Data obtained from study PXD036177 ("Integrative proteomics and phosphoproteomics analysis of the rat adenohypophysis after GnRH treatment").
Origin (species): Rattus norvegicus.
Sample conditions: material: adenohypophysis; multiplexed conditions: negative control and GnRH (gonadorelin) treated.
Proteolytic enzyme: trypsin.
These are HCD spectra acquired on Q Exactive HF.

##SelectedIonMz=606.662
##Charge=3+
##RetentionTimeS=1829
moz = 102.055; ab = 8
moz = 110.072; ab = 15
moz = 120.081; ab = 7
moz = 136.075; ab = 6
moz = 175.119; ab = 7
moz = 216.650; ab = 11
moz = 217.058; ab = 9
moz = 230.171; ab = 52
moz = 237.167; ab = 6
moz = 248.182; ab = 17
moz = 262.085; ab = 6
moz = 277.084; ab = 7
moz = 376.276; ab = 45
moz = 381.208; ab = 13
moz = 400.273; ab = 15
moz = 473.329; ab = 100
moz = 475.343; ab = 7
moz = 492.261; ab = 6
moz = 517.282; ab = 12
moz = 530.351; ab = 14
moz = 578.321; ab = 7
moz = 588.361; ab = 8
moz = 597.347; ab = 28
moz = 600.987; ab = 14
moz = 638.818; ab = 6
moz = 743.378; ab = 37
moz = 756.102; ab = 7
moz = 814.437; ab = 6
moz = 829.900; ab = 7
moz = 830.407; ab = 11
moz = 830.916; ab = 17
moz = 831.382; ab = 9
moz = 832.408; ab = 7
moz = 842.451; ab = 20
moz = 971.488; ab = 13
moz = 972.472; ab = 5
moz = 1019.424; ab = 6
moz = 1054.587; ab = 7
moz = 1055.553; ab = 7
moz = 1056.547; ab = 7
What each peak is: 376.276 y1 +K(+229.16), 473.329 y2 +P, 237.167 y2^2, 517.282 b3 +(+229.16)-AES, 743.378 b5 +PE, 842.451 b6 +V, 971.488 b7 +E, 600.987 precursor-NH3^3, 262.085 int M(+15.99)N, 277.084 int EM(+15.99), 102.055 imm E, 230.171 intact tag
Proposed sequence: (+229.16)-AESPEVEM(+15.99)NLPK(+229.16)
Assignment confidence: 99%
Close rivals: nothing close
Mods: a TMT 6/10/11-plex tag on the N-terminus, oxidation on M8 and a TMT 6/10/11-plex tag on K12 | Monoisotopic mass: 1816.9646 Da | Share of listed intensity explained: 54% | Protein match: AHNAK nucleoprotein (Ahnak, A0ABK0LFP9) | Protein positions: 922-933 | Observed mass: 1816.964 Da